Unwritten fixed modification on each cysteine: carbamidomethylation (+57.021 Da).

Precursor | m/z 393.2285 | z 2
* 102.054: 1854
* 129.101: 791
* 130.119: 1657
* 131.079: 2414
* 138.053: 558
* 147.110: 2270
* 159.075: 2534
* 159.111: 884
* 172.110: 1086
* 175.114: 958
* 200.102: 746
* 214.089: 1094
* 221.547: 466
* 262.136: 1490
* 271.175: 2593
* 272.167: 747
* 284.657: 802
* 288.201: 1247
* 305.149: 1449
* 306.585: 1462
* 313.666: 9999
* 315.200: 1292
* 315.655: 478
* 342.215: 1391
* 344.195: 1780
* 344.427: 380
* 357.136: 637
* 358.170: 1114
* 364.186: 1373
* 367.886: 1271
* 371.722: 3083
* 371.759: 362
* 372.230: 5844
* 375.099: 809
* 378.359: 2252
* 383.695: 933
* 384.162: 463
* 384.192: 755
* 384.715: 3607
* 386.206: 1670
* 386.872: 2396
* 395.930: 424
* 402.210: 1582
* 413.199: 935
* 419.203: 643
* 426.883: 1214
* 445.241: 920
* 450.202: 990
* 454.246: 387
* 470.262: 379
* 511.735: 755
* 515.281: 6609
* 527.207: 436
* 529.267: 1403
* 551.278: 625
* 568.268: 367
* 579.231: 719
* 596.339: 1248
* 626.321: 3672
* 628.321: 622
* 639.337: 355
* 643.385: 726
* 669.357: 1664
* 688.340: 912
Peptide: VK[Carbamyl]AEPAK [45%] / [Carbamyl]-VKAEPAK [40%]
Positional isomers that this scan does not fully resolve.
From protein: Phosphoglycerate kinase 1 (PGK1, P00558) | Organism: Homo sapiens | Observed mass: 784.442 Da
Annotation for the leading candidate: {"515.281": "y5+", "384.715": "precursor-NH3++", "271.175": "b2+", "102.054": "imm E", "669.357": "y6-NH3+", "342.215": "b3+", "315.200": "y3+", "284.657": "b5++", "129.101": "y1-H2O+", "551.278": "b5-NH3+", "639.337": "b6+"}

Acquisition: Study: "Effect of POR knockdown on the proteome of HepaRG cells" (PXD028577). Species sampled: Homo sapiens. Experimental condition: strain: HepaRG; material: differentiated HepaRG cells; genotype: vector control. Cleaved with trypsin. Measurements were performed with 6550 iFunnel Q-TOF LC/MS as the instrument.